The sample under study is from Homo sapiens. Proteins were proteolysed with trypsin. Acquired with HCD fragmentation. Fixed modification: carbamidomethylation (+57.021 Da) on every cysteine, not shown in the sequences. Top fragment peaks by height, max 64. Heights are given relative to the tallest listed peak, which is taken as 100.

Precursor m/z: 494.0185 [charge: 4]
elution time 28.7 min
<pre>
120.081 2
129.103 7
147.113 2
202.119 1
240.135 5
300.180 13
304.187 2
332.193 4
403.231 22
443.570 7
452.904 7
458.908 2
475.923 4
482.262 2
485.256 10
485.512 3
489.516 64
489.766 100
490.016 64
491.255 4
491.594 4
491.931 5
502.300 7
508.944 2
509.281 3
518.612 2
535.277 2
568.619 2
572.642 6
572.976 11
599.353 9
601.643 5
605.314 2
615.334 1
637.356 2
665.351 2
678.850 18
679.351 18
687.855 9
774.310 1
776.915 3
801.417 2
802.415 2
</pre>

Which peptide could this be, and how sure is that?
EKIEAEKGRDAFPVAGQK
ID confidence: 99%

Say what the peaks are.
| m/z | ion |
|---|---|
| 120.08 | immonium F |
| 129.10 | y1-H2O |
| 147.11 | y1 |
| 202.12 | y4++ |
| 240.14 | b2-H2O |
| 300.18 | y6++ |
| 332.19 | y3 |
| 403.23 | y4 |
| 458.91 | b12+++ |
| 482.26 | b4-H2O |
| 489.52 | precursor-H2O++++ |
| 489.77 | precursor-NH3++++ |
| 490.02 | precursor-NH3++++ 13C |
| 491.26 | b13+++ |
| 491.59 | b13+++ 13C |
| 491.93 | y14+++ |
| 502.30 | y5 |
| 572.64 | y16+++ |
| 572.98 | y16+++ 13C |
| 599.35 | y6 |
| 605.31 | b11-H2O++ |
| 615.33 | y17+++ |
| 637.36 | y12++ |
| 678.85 | b12-H2O++ |
| 679.35 | b12-H2O++ 13C |
| 687.86 | b12++ |
| 776.92 | b14-H2O++ |

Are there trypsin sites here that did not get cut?
After K2, K7 and R9; 3 in total.

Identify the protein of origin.
UV excision repair protein RAD23 homolog A (RAD23A, P54725), residues 30 to 47.